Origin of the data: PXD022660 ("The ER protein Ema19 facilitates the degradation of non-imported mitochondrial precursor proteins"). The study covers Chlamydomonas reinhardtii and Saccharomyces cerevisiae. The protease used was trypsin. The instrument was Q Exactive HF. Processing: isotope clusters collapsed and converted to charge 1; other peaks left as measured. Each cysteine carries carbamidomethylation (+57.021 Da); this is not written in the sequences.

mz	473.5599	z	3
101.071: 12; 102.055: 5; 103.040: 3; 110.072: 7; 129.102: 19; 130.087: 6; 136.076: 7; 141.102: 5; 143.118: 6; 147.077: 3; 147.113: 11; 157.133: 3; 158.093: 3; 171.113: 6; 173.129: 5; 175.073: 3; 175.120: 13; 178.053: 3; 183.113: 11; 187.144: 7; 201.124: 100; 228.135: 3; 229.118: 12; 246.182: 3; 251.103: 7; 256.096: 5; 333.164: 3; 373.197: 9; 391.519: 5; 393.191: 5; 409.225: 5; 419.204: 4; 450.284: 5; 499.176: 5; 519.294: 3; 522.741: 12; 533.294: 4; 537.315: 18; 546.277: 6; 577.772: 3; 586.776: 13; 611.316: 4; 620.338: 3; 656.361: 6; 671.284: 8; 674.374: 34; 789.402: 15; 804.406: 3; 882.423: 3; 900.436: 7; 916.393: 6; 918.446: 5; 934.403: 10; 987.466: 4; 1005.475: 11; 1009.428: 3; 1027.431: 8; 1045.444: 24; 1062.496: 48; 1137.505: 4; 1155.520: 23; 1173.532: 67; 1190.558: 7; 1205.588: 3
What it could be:
* DLQGSEDHSFRK 0.99
Molecular formula: C59H91N19O22 | Precursor mass error: -0.5 ppm | Matched intensity: 61% | Measured neutral mass: 1417.658 Da | Specificity: one end was not made by the enzyme | Order taken from the database: D1-L2, F10-R11
Fragment annotation: 101.071 [imm. Q] | 102.055 [imm. E] | 110.072 [imm. H] | 129.102 [y1-18] | 130.087 [y1-17] | 147.113 [y1] | 201.124 [a2] | 229.118 [b2] | 450.284 [y3] | 537.315 [y4] | 586.776 [y10-18(2+)] | 656.361 [y5-18] | 674.374 [y5] | 789.402 [y6] | 900.436 [y7-18] | 918.446 [y7] | 987.466 [y8-18] | 1005.475 [y8] | 1062.496 [y9] | 1173.532 [y10-17] | 1190.558 [y10]